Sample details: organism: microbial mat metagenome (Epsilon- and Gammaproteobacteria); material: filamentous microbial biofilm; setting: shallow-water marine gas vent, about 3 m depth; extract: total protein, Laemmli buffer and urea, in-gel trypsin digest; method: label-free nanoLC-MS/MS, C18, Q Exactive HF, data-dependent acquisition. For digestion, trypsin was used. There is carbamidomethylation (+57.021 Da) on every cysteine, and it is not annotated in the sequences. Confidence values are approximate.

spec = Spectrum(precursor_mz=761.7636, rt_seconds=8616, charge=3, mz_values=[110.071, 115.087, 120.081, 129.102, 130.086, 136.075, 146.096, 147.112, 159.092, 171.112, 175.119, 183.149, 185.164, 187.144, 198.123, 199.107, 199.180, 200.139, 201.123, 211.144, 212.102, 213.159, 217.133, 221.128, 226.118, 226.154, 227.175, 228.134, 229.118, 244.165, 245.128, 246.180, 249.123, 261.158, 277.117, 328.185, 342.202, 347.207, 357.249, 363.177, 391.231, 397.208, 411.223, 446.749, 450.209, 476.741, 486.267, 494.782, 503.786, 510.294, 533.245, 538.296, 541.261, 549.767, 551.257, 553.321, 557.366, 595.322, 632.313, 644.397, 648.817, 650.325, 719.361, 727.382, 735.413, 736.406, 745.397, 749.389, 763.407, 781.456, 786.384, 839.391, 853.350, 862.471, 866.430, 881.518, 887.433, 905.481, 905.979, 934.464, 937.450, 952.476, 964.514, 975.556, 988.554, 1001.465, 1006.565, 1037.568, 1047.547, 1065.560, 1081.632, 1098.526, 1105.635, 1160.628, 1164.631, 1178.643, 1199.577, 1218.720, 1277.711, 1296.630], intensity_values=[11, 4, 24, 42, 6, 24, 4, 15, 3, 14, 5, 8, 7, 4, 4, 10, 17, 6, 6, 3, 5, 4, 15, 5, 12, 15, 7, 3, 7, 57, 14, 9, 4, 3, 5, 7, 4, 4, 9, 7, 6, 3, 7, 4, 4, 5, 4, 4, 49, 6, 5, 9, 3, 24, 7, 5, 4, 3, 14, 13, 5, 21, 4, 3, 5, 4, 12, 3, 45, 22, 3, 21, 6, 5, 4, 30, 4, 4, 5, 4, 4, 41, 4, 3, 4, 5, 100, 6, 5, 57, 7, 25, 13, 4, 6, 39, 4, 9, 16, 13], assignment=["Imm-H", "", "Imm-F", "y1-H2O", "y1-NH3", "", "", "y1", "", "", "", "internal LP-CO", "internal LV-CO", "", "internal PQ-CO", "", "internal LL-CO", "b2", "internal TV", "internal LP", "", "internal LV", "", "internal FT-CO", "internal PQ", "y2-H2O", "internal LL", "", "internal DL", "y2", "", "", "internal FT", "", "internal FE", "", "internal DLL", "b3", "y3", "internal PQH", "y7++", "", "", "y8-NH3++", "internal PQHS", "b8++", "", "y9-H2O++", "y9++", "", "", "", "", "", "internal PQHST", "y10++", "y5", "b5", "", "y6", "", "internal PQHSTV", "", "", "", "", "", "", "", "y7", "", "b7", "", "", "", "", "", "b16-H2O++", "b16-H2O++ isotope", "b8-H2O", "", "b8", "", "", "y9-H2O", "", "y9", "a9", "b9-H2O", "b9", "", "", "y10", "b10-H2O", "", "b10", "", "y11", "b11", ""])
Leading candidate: KAFTFEDLLLVPQHSTVLPK 0.99
Modifications: none | Formula: C108H171N25O29 | Theoretical neutral mass: 2282.2675 Da | Neutral mass: 2282.269 Da | Order not fixed by the main ion series: K1-A2, T4-F5, E6-D7, P12-Q13, T16-V17